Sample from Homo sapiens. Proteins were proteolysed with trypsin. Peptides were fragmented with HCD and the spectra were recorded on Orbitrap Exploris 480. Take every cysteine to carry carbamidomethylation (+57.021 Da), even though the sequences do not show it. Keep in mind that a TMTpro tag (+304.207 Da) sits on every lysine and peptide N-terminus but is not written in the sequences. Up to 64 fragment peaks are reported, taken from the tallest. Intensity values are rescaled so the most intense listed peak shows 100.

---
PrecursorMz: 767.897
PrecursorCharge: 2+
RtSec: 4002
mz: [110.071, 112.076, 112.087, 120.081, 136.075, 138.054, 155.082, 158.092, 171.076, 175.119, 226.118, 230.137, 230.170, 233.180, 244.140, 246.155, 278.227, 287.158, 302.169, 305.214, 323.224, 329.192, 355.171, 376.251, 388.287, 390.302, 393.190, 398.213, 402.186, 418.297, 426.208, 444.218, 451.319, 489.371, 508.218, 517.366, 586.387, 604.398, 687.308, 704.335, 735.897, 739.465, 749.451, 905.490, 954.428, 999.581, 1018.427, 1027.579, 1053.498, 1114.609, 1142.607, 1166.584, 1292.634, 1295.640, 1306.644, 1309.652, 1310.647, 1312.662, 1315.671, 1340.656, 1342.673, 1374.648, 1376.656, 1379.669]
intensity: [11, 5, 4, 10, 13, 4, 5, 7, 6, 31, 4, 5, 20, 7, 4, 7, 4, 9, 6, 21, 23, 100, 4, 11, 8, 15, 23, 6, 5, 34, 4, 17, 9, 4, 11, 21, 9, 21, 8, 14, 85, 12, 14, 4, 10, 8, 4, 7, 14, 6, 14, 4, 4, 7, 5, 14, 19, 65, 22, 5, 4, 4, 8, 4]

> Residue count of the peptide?
Length: 10 residues.

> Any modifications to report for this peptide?
The answer is yes: oxidation on M8.

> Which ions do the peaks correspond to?
175.119  y(1) +R
246.155  y(2) +A
393.190  y(3) +M[Oxidation]
508.218  y(4) +D
1018.427  y(8)
418.297  b(1) +L
517.366  b(2) +V
604.398  b(3) +S
1027.579  b(6) +YPY
1142.607  b(7) +D
158.092  y(1)-NH3
329.192  y(3)-CH4SO
444.218  y(4)-CH4SO
704.335  y(6)-CH4SO
954.428  y(8)-CH4SO
1053.498  y(9)-CH4SO
586.387  b(3)-H2O
749.451  b(4)-H2O
1342.673  b(9)-H2O
390.302  a(1)
489.371  a(2)
999.581  a(6)
1114.609  a(7)
735.897  p-CH4SO^2
112.087  imm R-NH3
136.075  imm Y
305.214  whole tag

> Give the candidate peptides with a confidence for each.
LVSYPYDM[Oxidation]AR
Confidence: 0.99
Alternative assignments: none in contention

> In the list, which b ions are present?
b1, b2, b3, b6 and b7.

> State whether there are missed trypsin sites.
It has none.